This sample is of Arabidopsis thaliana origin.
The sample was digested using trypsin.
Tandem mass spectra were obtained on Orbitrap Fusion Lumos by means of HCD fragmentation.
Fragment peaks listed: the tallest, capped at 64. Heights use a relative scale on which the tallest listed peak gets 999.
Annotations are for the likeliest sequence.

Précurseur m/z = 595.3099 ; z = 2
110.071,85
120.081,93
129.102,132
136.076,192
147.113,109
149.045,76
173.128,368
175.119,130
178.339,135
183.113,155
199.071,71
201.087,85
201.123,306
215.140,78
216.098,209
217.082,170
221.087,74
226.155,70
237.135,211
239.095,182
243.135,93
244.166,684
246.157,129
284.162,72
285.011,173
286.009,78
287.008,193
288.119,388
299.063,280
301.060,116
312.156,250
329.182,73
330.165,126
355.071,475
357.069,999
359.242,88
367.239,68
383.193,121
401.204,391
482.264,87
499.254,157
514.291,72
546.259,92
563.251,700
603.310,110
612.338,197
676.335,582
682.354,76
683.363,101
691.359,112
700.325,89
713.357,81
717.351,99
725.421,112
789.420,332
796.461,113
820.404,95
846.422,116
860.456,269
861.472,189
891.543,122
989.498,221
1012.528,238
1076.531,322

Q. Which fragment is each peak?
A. 147.113: y1 +K; 244.166: y2 +P; 563.251: y5 +GM[Oxidation]D; 676.335: y6 +I; 789.420: y7 +L; 860.456: y8 +A; 989.498: y9 +E; 1076.531: y10 +S; 201.123: b2 +IS; 330.165: b3 +E; 401.204: b4 +A; 514.291: b5 +L; 129.102: y1-H2O; 226.155: y2-H2O; 499.254: y5-CH4SO; 612.338: y6-CH4SO; 725.421: y7-CH4SO; 796.461: y8-CH4SO; 1012.528: y10-CH4SO; 183.113: b2-H2O; 312.156: b3-H2O; 383.193: b4-H2O; 173.128: a2; 199.071: internal SE-H2O; 201.087: internal EA; 217.082: internal SE; 288.119: internal SEA

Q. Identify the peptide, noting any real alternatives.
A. ISEALIGM[Oxidation]DPK
Assignment confidence: 99%

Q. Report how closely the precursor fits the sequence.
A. The deviation from the calculated m/z of 595.3103 is -0.7 ppm.